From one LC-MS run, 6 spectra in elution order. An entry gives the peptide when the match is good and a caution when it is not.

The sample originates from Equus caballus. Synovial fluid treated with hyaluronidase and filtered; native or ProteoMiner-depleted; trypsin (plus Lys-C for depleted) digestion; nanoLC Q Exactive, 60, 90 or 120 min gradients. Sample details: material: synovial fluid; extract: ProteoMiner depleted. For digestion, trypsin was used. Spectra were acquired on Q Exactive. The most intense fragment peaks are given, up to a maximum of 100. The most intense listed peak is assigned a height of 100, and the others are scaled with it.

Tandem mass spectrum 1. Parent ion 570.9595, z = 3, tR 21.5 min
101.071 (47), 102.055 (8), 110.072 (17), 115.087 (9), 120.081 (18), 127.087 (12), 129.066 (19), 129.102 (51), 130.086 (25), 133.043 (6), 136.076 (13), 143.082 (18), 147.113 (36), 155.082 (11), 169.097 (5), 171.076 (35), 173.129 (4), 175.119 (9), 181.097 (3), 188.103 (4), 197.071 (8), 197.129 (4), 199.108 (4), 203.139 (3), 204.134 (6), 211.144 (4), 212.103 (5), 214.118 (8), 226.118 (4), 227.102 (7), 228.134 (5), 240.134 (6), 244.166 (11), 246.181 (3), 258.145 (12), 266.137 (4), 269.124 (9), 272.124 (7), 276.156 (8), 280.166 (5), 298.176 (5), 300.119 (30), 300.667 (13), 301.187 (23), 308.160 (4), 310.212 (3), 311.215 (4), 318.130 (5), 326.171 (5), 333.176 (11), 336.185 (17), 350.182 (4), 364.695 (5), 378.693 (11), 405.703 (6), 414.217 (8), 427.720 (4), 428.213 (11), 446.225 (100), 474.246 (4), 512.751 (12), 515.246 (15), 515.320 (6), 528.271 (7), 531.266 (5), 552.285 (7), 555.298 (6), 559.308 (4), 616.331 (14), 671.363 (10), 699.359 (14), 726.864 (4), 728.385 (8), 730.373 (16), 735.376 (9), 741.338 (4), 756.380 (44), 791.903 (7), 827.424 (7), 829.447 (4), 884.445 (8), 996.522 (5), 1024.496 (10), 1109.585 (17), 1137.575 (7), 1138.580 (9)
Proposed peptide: GAP[Oxidation]GFRGPAGPNGLP[Oxidation]GEK
Reliability: moderate
Fragment annotation: 147.113: y1 | 276.156: y2 | 333.176: y3 | 446.225: y4 | 559.308: y5 | 616.331: y6 | 730.373: y7 | 735.376: y15^2 | 791.903: y16^2 | 528.271: y16^3 | 129.066: b2 | 756.380: b8 | 378.693: b8^2 | 827.424: b9 | 884.445: b10 | 129.102: y1-18 | 130.086: y1-17 | 258.145: y2-18 | 428.213: y4-18 | 726.864: y15-17^2 | 405.703: b9-17^2 | 101.071: a2 | 214.118: a3 | 728.385: a8 | 127.087: internal-GP-28 | 143.082: internal-P[Oxidation]G-28 | 155.082: internal-GP | 169.097: internal-PA | 171.076: internal-P[Oxidation]G | 212.103: internal-PN | 226.118: internal-GPA | 269.124: internal-GPN | 300.119: internal-P[Oxidation]GE | 474.246: internal-P[Oxidation]GFR | 531.266: internal-P[Oxidation]GFRG | 102.055: imm E | 120.081: imm F

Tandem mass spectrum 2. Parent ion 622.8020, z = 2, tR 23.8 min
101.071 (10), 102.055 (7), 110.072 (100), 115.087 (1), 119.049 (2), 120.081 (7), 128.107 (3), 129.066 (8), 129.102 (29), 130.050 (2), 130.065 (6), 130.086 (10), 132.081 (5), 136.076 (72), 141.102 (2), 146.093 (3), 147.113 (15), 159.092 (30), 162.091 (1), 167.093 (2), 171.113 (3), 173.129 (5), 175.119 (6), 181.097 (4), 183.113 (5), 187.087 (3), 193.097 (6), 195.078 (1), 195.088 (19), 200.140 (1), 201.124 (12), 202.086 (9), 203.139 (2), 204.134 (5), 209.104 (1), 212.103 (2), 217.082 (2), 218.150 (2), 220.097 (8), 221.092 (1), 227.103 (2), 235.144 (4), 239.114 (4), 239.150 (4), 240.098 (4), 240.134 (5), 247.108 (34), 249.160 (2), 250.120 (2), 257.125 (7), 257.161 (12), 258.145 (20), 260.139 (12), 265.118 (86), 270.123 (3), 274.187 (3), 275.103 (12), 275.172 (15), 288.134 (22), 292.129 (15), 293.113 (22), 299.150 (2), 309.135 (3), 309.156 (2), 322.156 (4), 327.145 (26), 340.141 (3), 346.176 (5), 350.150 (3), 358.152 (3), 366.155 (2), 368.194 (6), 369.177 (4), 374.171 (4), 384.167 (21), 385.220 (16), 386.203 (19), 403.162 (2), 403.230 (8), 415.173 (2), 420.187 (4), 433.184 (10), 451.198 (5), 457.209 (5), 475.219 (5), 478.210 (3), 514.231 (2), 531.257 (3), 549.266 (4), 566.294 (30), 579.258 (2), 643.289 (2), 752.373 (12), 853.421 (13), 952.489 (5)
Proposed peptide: EYVTWYQQK
Reliability: very strong
Fragment annotation: 147.113: y1 | 275.172: y2 | 403.230: y3 | 566.294: y4 | 752.373: y5 | 853.421: y6 | 952.489: y7 | 293.113: b2 | 129.102: y1-18 | 130.086: y1-17 | 257.161: y2-18 | 258.145: y2-17 | 385.220: y3-18 | 386.203: y3-17 | 549.266: y4-17 | 275.103: b2-18 | 374.171: b3-18 | 475.219: b4-18 | 102.055: a1 | 265.118: a2 | 173.129: internal-VT-28 | 183.113: internal-VT-18 | 201.124: internal-VT | 257.125: internal-QQ | 260.139: internal-TW-28 | 270.123: internal-TW-18 | 288.134: internal-TW | 292.129: internal-YQ | 322.156: internal-WY-28 | 350.150: internal-WY | 420.187: internal-YQQ | 433.184: internal-TWY-18 | 451.198: internal-TWY | 478.210: internal-WYQ | 579.258: internal-TWYQ | 101.071: imm Q | 136.076: imm Y | 159.092: imm W

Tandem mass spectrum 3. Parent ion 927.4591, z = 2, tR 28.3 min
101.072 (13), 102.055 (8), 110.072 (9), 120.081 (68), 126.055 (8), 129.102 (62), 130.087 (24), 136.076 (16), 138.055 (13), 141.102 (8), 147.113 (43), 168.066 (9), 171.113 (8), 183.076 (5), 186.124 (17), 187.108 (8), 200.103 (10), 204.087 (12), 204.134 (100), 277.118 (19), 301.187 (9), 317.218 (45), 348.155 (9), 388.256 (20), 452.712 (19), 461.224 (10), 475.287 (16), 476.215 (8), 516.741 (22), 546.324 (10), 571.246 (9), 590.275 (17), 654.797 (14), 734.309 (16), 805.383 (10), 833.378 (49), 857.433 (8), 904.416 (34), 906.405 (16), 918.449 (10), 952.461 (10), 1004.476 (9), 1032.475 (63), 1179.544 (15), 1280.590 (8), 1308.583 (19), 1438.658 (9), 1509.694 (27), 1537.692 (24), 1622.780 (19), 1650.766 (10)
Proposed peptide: [Delta:H(2)C(2)]-DSGREYVAQFEASALGK
Reliability: very weak
Fragment annotation: 147.113: y1 | 204.134: y2 | 317.218: y3 | 388.256: y4 | 475.287: y5 | 546.324: y6 | 571.246: b5 | 734.309: b6 | 833.378: b7 | 904.416: b8 | 452.712: b8^2 | 1032.475: b9 | 516.741: b9^2 | 1179.544: b10 | 590.275: b10^2 | 1308.583: b11 | 654.797: b11^2 | 1537.692: b14 | 1650.766: b15 | 129.102: y1-18 | 130.087: y1-17 | 186.124: y2-18 | 187.108: y2-17 | 805.383: a7 | 1004.476: a9 | 1280.590: a11 | 1509.694: a14 | 1622.780: a15 | 918.449: prec-18^2 | 171.113: internal-VA | 200.103: internal-AQ | 277.118: internal-FE | 348.155: internal-FEA | 476.215: internal-AQFE | 101.072: imm Q | 102.055: imm E | 120.081: imm F | 136.076: imm Y

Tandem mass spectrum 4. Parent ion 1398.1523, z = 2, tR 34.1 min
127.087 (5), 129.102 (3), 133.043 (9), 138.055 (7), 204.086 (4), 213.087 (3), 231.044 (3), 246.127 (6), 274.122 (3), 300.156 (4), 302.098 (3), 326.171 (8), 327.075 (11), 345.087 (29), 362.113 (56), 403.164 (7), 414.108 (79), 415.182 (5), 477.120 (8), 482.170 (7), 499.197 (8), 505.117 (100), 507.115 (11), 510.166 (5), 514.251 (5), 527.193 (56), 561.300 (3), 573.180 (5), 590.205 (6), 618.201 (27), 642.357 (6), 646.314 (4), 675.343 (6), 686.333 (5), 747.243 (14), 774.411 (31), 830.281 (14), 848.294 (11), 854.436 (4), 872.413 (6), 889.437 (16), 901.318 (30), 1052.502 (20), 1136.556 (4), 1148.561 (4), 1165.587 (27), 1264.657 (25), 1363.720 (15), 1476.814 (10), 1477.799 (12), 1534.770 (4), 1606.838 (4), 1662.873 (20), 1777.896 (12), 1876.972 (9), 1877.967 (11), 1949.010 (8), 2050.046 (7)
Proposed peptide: C[Pyro-carbamidomethyl]SNC[Carbamidomethyl]LETAVDGELVVLYDVNREEK
Reliability: moderate
Fragment annotation: 561.300: y4 | 675.343: y5 | 774.411: y6 | 889.437: y7 | 1052.502: y8 | 1165.587: y9 | 1264.657: y10 | 1363.720: y11 | 1476.814: y12 | 1662.873: y14 | 1777.896: y15 | 1876.972: y16 | 231.044: b2 | 345.087: b3 | 505.117: b4 | 618.201: b5 | 747.243: b6 | 848.294: b7 | 129.102: y1-18 | 872.413: y7-17 | 1148.561: y9-17 | 327.075: b3-18 | 830.281: b7-18 | 901.318: b8-18 | 477.120: a4 | 590.205: a5 | 246.127: internal-C[Carbamidomethyl]L-28 | 274.122: internal-C[Carbamidomethyl]L | 300.156: internal-GEL | 302.098: internal-DGE | 362.113: internal-SNC[Carbamidomethyl] | 403.164: internal-C[Carbamidomethyl]LE | 415.182: internal-DGEL | 133.043: imm C(cam) | 1877.967: y16 M+1

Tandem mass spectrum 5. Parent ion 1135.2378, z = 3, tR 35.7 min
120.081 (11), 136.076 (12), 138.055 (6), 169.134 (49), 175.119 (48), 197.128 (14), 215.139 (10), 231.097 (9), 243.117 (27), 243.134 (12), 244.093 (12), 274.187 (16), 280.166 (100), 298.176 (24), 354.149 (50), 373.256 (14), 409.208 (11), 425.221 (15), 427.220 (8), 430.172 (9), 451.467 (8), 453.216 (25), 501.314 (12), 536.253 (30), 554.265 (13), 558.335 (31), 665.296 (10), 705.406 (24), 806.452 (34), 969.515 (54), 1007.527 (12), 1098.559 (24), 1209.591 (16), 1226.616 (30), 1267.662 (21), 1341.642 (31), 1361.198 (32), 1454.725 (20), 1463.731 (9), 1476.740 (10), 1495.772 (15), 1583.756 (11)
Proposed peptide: C[Pyro-carbamidomethyl]LPVTEPENGRLISSALELDQEYTFGQVVR
Reliability: moderate
Fragment annotation: 175.119: y1 | 274.187: y2 | 373.256: y3 | 501.314: y4 | 558.335: y5 | 705.406: y6 | 806.452: y7 | 969.515: y8 | 1098.559: y9 | 1226.616: y10 | 1341.642: y11 | 1454.725: y12 | 1583.756: y13 | 1361.198: y24^2 | 354.149: b3 | 453.216: b4 | 554.265: b5 | 1209.591: y10-17 | 536.253: b5-18 | 665.296: b6-18 | 425.221: a4 | 169.134: internal-PV-28 | 197.128: internal-PV | 215.139: internal-LE-28 | 231.097: internal-TE | 243.134: internal-LE | 244.093: internal-EN | 280.166: internal-PVT-18 | 298.176: internal-PVT | 427.220: internal-PVTE | 120.081: imm F | 136.076: imm Y

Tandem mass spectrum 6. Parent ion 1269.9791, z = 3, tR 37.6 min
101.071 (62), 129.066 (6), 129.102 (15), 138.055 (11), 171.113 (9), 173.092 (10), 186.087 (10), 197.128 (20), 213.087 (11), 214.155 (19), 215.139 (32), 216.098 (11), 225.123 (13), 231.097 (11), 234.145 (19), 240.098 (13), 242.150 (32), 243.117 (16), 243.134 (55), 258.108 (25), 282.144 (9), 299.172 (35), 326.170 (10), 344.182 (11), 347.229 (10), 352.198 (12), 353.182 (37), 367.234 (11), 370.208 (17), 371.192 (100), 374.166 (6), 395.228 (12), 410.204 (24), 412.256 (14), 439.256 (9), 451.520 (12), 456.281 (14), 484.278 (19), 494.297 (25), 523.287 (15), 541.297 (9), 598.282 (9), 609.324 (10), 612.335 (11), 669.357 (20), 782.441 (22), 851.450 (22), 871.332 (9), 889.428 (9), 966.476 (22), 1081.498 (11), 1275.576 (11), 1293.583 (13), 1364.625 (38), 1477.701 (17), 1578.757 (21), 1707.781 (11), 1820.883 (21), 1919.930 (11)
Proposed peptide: no peptide assigned